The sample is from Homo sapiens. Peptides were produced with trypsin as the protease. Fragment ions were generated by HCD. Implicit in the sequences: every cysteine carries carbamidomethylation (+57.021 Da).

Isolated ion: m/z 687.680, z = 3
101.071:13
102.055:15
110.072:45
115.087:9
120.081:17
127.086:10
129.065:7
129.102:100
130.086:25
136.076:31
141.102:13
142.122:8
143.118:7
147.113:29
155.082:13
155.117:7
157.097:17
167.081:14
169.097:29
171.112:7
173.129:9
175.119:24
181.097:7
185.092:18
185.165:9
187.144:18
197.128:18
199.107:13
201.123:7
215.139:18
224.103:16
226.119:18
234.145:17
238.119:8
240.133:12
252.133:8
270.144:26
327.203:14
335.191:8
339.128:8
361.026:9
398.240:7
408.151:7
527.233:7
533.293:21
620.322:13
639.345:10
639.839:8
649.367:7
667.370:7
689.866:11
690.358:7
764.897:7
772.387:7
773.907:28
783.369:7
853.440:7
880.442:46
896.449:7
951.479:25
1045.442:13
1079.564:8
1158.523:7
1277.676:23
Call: DGPSSAPATPTKAPYSPTTSK
Estimated confidence: 0.99
Other possibilities: none in contention
Modifications: none | Formula: C89H141N23O33 | Theoretical neutral mass: 2060.0062 Da | Matched intensity: 49% | Backbone bonds with an ion: 12 of 20 | Order taken from the database: D1-P3, S4-A6, P7-A8, P10-T11, P14-Y15, P17-T18
Fragment assignments:
147.113  y1
234.145  y2
335.191  y3
533.293  y5
620.322  y6
880.442  y8
951.479  y9
1079.564  y10
1277.676  y12
639.345  y12²⁺
689.866  y13²⁺
773.907  y15²⁺
896.449  y18²⁺
129.102  y1-H2O
130.086  y1-NH3
764.897  y15-H2O²⁺
339.128  b4-H2O
240.133  internal APA
252.133  internal PAT-H2O
270.144  internal PAT
327.203  internal PTK
398.240  internal PTKA
136.076  imm. Y